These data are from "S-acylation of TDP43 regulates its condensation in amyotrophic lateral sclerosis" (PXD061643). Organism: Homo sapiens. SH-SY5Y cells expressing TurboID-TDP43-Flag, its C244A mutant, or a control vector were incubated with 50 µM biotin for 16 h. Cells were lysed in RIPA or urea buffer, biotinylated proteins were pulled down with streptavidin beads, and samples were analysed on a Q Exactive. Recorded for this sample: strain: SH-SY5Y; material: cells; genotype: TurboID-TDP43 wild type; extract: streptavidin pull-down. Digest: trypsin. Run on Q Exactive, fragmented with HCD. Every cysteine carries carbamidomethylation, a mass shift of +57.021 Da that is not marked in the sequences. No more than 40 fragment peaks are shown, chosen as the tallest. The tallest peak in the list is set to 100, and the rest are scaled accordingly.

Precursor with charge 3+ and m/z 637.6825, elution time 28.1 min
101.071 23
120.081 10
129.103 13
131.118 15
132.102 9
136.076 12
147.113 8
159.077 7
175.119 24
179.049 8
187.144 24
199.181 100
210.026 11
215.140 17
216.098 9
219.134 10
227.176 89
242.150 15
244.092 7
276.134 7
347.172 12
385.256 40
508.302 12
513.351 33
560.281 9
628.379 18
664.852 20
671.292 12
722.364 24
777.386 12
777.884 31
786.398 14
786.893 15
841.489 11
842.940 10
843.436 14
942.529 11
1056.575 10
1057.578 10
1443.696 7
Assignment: ILIQDGSQNTNVDKPLR, 99%
Mods: none
Mass error: +1.8 ppm
Bond coverage: 10 of 16
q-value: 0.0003
Protein: Far upstream element-binding protein 2 (KHSRP, Q92945)
Protein positions: 268-284
Measured neutral mass: 1910.026 Da
Peptide ends: one end was not made by the enzyme
Order taken from the database: G6-Q8, N9-T10, N11-V12, P15-L16
Explained peaks: 199.181 a2 | 227.176 b2 | 385.256 y3 | 513.351 y4 | 777.884 y14-NH3++ | 722.364 y13++ | 175.119 y1 | 101.071 immonium Q | 664.852 y12++ | 628.379 y5 | 786.893 y14++ iso1 | 242.150 int IQ | 843.436 y15++ iso1 | 786.398 y14++ | 777.386 y14-H2O++ | 841.489 y7 | 842.940 y15++ | 1057.578 y9 iso1 | 1056.575 y9 | 216.098 int SQ | 244.092 int QD